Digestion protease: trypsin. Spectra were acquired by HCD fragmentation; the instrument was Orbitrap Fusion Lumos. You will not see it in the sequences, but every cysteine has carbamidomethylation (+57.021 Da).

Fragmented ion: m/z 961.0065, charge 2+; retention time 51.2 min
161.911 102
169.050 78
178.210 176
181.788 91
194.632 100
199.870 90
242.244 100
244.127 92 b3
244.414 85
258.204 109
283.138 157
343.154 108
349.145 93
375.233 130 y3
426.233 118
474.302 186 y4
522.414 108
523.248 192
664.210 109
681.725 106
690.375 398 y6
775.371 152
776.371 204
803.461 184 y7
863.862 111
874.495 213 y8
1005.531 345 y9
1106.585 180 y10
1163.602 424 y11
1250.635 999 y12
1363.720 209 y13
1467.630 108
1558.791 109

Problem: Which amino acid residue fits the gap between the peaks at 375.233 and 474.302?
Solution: The two peaks differ by 99.069; this matches valine (V), residue mass 99.068.

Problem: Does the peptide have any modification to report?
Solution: None to report.

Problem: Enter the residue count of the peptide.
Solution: Residues: 19.

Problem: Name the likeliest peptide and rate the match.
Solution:
1. VGSLNSLSGTMAISEVTVR, probability 99%

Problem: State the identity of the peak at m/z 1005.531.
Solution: The peak at m/z 1005.531 is the ion y9, which here means the last 9 residues (MAISEVTVR), charge 1+.